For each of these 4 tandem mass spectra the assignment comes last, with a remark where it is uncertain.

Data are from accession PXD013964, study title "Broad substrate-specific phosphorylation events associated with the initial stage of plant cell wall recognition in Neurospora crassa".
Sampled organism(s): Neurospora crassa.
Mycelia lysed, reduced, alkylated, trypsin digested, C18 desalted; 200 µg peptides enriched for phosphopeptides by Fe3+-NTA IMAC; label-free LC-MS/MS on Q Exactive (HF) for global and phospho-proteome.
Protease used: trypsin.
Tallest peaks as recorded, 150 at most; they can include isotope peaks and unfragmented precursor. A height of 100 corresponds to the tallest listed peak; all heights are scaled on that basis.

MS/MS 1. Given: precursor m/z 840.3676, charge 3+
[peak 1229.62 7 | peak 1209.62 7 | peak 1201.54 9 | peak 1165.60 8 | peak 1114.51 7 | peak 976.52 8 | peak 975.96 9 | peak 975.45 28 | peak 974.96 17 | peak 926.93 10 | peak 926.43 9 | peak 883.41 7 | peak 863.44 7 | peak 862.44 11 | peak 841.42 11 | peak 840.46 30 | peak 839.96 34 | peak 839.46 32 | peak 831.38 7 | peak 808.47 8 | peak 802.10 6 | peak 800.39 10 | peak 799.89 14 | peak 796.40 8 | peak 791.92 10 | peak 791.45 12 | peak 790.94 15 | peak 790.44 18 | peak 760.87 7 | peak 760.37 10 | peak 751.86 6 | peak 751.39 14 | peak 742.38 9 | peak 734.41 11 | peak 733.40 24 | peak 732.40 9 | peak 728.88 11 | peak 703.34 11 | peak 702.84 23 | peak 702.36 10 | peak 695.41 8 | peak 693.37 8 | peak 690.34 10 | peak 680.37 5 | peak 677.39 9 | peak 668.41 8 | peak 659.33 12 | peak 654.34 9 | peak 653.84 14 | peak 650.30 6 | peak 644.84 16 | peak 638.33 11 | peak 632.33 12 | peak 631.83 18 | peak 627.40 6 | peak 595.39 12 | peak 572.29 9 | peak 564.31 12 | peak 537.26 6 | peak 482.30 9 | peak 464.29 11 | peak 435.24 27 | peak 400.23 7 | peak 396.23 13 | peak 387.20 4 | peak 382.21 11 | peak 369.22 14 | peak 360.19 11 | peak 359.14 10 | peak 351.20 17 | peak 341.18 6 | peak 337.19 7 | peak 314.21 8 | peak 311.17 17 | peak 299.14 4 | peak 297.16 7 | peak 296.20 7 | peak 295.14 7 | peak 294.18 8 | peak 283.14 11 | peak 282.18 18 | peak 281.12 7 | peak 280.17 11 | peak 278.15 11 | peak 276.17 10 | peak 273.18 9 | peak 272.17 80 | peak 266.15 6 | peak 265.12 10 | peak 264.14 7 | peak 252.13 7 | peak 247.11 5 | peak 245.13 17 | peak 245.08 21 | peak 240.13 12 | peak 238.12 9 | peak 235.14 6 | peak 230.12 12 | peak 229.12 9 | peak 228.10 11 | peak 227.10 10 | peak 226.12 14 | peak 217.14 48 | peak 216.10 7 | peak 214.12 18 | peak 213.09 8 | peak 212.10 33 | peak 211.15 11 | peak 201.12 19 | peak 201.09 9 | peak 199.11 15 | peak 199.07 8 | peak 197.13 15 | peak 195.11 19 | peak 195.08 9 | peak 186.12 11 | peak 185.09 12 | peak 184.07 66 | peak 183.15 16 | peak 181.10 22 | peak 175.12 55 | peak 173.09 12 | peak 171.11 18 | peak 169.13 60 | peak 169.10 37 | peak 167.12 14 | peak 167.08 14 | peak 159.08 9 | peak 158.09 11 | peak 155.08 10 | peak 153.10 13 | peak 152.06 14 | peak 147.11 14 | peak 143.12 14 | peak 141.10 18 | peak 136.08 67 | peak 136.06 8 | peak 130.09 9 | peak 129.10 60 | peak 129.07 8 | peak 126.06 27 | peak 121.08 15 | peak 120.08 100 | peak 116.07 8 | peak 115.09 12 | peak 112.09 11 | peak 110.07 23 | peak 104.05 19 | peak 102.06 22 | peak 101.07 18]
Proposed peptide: IMSGT[Phospho]PPVYYQSGSSSHSHPYR at M+1 (confidence 0.50); else IMS[Phospho]GTPPVYYQSGSSSHSHPYR at M+1 (confidence 0.30)
Too few site-determining ions to place the modification firmly.
What each peak is under the best match: [(101.07, "Imm-Q"), (104.05, "Imm-M"), (110.07, "Imm-H"), (112.09, "Imm-R-NH3"), (136.08, "Imm-Y"), (158.09, "y1-NH3"), (175.12, "y1"), (217.14, "a2"), (245.13, "b2"), (435.24, "y3"), (572.29, "y4"), (659.33, "y5"), (796.40, "y6"), (883.41, "y7"), (926.43, "y16^2+"), (926.93, "y16^2+ 13C"), (974.96, "y17^2+"), (1114.51, "y10"), (1201.54, "y11")]

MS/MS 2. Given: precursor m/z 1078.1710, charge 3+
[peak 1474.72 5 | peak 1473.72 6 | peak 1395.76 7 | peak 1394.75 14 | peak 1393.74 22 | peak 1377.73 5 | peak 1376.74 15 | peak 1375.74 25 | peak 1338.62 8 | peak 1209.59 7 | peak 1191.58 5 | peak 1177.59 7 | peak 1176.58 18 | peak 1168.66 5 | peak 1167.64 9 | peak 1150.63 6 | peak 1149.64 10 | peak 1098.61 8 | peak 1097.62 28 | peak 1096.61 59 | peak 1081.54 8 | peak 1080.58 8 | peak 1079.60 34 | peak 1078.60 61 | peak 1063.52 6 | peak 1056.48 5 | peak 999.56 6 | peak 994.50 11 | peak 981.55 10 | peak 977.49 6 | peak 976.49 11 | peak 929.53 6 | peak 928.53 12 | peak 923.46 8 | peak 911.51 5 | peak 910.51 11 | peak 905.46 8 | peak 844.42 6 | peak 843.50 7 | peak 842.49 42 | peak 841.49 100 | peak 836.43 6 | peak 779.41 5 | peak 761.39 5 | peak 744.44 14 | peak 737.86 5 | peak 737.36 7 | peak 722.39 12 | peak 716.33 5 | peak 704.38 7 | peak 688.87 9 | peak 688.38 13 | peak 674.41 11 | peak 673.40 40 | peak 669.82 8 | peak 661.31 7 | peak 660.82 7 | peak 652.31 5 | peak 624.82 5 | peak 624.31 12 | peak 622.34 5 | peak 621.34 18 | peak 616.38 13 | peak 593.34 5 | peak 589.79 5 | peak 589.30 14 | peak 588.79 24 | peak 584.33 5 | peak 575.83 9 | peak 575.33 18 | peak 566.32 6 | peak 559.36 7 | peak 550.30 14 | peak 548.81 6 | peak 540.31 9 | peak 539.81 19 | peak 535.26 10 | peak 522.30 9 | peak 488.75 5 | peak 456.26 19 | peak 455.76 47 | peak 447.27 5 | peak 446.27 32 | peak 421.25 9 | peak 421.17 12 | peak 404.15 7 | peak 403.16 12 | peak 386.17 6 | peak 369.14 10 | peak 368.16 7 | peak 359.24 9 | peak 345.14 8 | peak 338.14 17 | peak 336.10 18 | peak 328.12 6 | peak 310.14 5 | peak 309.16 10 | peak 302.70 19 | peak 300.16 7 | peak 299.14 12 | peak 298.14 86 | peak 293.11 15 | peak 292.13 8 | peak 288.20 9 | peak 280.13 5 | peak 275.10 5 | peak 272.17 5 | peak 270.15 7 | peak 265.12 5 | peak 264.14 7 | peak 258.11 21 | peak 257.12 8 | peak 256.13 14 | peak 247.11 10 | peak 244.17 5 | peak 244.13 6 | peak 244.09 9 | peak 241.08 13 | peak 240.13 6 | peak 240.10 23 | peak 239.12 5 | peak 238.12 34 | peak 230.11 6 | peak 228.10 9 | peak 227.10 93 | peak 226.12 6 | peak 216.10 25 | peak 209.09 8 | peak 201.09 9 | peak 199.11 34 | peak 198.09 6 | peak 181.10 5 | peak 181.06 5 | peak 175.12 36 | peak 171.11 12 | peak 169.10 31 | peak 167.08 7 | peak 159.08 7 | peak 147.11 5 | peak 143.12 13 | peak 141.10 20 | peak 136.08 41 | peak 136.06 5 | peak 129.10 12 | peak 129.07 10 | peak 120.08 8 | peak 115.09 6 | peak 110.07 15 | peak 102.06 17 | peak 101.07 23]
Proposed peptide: GLELHATGGSASQEQYEPEAPAS[Phospho]PAGGISALR at M+1 (confidence 0.99)
Bonds covered: 24 of 31
What each peak is: [(101.07, "Imm-Q"), (102.06, "Imm-E"), (110.07, "Imm-H"), (129.07, "internal-AG"), (136.08, "Imm-Y"), (141.10, "internal-AP-CO"), (143.12, "a2"), (159.08, "internal-TG"), (169.10, "internal-AP"), (171.11, "b2"), (175.12, "y1"), (198.09, "internal-SQ-H2O"), (199.11, "internal-EP-CO"), (201.09, "internal-EA"), (209.09, "internal-EP-H2O"), (216.10, "internal-SQ"), (226.12, "internal-PAG"), (227.10, "internal-EP"), (228.10, "internal-EP 13C"), (230.11, "internal-ATG"), (240.10, "internal-QE-H2O"), (240.13, "internal-APA"), (258.11, "internal-QE"), (264.14, "internal-QY-CO"), (265.12, "internal-YE-CO"), (275.10, "internal-YE-H2O"), (280.13, "internal-PEA-H2O"), (288.20, "y2"), (292.13, "internal-QY"), (293.11, "internal-YE"), (298.14, "internal-PEA"), (299.14, "internal-PEA 13C"), (300.16, "b3"), (336.10, "internal-PAS[Phospho]"), (345.14, "internal-SQE"), (359.24, "y3"), (368.16, "internal-QEQ-H2O"), (386.17, "internal-QEQ"), (403.16, "internal-EQY-H2O"), (421.17, "internal-EQY"), (421.25, "y9^2+"), (446.27, "y4"), (447.27, "y4 13C"), (455.76, "y10-H3PO4^2+"), (456.26, "y10-H3PO4^2+ 13C"), (488.75, "b11-H2O^2+"), (522.30, "a5"), (539.81, "y12-H3PO4^2+"), (540.31, "y12-H3PO4^2+ 13C"), (550.30, "b5"), (559.36, "y5"), (575.33, "y13-H3PO4^2+"), (588.79, "y12^2+"), (589.30, "y12^2+ 13C"), (589.79, "y12^2+ 13C2"), (593.34, "a6"), (616.38, "y6"), (621.34, "b6"), (622.34, "b6 13C"), (624.31, "y13^2+"), (624.82, "y13^2+ 13C"), (660.82, "b14-H2O^2+"), (661.31, "b14-H2O^2+ 13C"), (669.82, "b14^2+"), (673.40, "y7"), (674.41, "y7 13C"), (688.38, "y15-H3PO4^2+"), (688.87, "y15-H3PO4^2+ 13C"), (704.38, "b7-H2O"), (722.39, "b7"), (737.36, "y15^2+"), (737.86, "y15^2+ 13C"), (744.44, "y8"), (761.39, "b8-H2O"), (779.41, "b8"), (836.43, "b9"), (841.49, "y9"), (842.49, "y9 13C"), (843.50, "y9 13C2"), (905.46, "b10-H2O"), (910.51, "y10-H3PO4"), (911.51, "y10-H3PO4 13C"), (923.46, "b10"), (976.49, "b11-H2O"), (977.49, "b11-H2O 13C"), (981.55, "y11-H3PO4"), (994.50, "b11"), (1063.52, "b12-H2O"), (1081.54, "b12"), (1149.64, "y13-H3PO4"), (1150.63, "y13-H3PO4 13C"), (1176.58, "y12"), (1177.59, "y12 13C"), (1191.58, "b13-H2O"), (1209.59, "b13"), (1338.62, "b14"), (1375.74, "y15-H3PO4"), (1376.74, "y15-H3PO4 13C"), (1473.72, "y15"), (1474.72, "y15 13C")]

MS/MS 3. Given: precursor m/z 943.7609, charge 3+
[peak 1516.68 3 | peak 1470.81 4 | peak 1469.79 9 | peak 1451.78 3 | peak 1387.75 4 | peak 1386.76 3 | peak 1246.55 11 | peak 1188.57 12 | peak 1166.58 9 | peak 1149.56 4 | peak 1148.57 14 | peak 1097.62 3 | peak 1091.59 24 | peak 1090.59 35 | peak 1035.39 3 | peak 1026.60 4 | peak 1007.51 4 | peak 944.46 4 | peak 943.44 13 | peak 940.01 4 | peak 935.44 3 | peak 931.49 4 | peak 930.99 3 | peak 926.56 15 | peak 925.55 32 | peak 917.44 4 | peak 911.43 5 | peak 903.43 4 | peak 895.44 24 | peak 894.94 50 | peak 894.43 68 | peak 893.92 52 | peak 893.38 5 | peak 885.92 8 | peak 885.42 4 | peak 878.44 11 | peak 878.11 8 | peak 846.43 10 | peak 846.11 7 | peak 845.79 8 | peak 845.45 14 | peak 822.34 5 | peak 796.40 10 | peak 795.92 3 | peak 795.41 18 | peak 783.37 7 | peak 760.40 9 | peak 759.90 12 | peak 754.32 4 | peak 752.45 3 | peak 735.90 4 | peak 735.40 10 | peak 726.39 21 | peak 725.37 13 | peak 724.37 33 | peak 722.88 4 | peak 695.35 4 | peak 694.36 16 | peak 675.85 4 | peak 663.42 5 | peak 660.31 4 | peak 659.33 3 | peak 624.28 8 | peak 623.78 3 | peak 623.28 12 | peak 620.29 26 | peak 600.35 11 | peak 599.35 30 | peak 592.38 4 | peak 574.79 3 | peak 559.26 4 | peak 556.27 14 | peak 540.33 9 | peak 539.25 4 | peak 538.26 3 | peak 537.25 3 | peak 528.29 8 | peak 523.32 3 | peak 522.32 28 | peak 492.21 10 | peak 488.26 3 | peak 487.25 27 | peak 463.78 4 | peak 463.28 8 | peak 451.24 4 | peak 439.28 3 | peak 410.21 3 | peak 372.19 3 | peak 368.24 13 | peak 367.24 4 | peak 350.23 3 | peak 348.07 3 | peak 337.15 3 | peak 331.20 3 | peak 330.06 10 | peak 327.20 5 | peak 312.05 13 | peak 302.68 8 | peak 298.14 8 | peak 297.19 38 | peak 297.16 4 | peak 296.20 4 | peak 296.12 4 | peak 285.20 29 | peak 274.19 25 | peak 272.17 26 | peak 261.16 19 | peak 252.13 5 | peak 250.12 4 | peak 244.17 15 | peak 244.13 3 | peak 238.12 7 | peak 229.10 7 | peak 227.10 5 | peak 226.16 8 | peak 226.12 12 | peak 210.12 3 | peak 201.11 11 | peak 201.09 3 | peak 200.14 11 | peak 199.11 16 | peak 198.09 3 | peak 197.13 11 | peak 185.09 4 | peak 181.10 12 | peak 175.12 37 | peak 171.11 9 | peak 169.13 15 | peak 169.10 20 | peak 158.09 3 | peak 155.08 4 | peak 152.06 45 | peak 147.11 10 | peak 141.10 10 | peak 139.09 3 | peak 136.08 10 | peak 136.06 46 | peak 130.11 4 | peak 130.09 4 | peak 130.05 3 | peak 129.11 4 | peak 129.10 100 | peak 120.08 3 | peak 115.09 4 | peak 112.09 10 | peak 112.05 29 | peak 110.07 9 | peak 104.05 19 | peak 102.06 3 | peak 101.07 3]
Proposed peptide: MPPSQSGS[Phospho]PGSS[Phospho]VPTSSATPTKPVEVR at M+1 (confidence 0.15); else MPPSQS[Phospho]GSPGSS[Phospho]VPTSSATPTKPVEVR at M+1 (confidence 0.10); else MPPS[Phospho]QSGSPGSS[Phospho]VPTSSATPTKPVEVR at M+1 (confidence 0.10); else MPPSQSGS[Phospho]PGS[Phospho]SVPTSSATPTKPVEVR at M+1 (confidence 0.05)
Too few site-determining ions to place the modification firmly.
What each peak is under the best match: [(101.07, "Imm-Q"), (102.06, "Imm-E"), (104.05, "Imm-M"), (112.09, "Imm-R-NH3"), (129.11, "Imm-R"), (158.09, "y1-NH3"), (175.12, "y1"), (201.11, "a2"), (229.10, "b2"), (274.19, "y2"), (463.28, "y8^2+"), (463.78, "y8^2+ 13C"), (540.33, "y10-H2O^2+"), (599.35, "y5"), (726.39, "y14-H2O^2+"), (735.40, "y14^2+"), (735.90, "y14^2+ 13C"), (754.32, "b8-H3PO4"), (903.43, "y17-NH3^2+"), (925.55, "y8"), (940.01, "y19-H3PO4^2+"), (1026.60, "y9"), (1097.62, "y10"), (1451.78, "y14-H2O"), (1469.79, "y14"), (1470.81, "y14 13C")]

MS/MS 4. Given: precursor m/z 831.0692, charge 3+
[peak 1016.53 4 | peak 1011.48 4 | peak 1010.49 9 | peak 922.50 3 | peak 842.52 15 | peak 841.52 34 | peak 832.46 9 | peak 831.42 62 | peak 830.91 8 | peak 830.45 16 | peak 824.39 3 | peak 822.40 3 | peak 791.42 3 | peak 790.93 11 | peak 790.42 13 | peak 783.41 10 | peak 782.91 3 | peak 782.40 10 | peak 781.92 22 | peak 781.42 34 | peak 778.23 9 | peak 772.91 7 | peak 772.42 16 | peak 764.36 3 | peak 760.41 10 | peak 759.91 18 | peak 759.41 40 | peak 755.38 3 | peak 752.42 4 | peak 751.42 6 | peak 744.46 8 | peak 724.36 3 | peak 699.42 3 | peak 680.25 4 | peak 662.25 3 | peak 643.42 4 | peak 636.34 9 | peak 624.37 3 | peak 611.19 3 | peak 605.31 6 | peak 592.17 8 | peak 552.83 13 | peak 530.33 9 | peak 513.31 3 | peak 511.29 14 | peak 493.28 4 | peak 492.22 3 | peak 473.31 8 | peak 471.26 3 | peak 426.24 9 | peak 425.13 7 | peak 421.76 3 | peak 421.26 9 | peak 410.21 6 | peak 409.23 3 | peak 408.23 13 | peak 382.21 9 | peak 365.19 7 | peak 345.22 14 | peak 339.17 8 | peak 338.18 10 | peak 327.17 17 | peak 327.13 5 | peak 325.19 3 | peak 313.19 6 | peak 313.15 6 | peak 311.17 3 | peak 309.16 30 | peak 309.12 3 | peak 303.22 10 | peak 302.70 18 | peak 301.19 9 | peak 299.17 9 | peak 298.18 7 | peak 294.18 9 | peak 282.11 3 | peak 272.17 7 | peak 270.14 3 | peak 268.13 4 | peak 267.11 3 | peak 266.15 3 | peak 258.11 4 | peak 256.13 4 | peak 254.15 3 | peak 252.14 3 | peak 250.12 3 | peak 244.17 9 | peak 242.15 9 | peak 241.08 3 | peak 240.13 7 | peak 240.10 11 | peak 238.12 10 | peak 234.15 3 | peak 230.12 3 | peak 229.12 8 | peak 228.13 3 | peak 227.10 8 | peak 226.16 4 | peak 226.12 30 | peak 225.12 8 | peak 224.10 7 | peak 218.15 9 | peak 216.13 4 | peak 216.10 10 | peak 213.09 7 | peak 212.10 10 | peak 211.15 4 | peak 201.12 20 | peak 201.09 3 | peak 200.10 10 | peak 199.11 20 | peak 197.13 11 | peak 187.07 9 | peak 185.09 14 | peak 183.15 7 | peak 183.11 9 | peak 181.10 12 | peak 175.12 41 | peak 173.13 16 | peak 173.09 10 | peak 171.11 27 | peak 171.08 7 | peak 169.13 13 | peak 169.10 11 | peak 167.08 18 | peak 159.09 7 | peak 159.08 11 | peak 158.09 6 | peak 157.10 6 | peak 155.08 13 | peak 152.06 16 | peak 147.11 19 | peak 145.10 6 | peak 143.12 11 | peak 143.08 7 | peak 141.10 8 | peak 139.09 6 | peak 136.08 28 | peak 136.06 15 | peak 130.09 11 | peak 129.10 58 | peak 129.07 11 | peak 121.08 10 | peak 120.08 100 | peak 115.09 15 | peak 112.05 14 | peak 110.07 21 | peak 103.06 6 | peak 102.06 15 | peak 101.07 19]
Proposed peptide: EVPQTVPS[Phospho]PDDADAFPTLGAAIAK at M+1 (confidence 0.55); else EVPQT[Phospho]VPSPDDADAFPTLGAAIAK at M+1 (confidence 0.35)
Too few site-determining ions to place the modification firmly.
What each peak is under the best match: [(101.07, "Imm-Q"), (102.06, "a1"), (120.08, "Imm-F"), (121.08, "Imm-F 13C"), (129.10, "y1-H2O"), (130.09, "y1-NH3"), (147.11, "y1"), (200.10, "internal-GAA"), (201.12, "a2"), (218.15, "y2"), (229.12, "b2"), (242.15, "internal-LGA"), (258.11, "internal-ADA"), (298.18, "a3"), (309.16, "internal-PQT-H2O"), (313.19, "internal-LGAA"), (325.19, "internal-VPQ"), (327.17, "internal-PQT"), (421.26, "y9^2+"), (421.76, "y9^2+ 13C"), (426.24, "internal-VPQT"), (473.31, "y5"), (511.29, "internal-PTLGAA"), (530.33, "y6"), (592.17, "internal-PS[Phospho]PDD"), (636.34, "b6-H2O"), (643.42, "y7"), (744.46, "y8"), (841.52, "y9"), (842.52, "y9 13C")]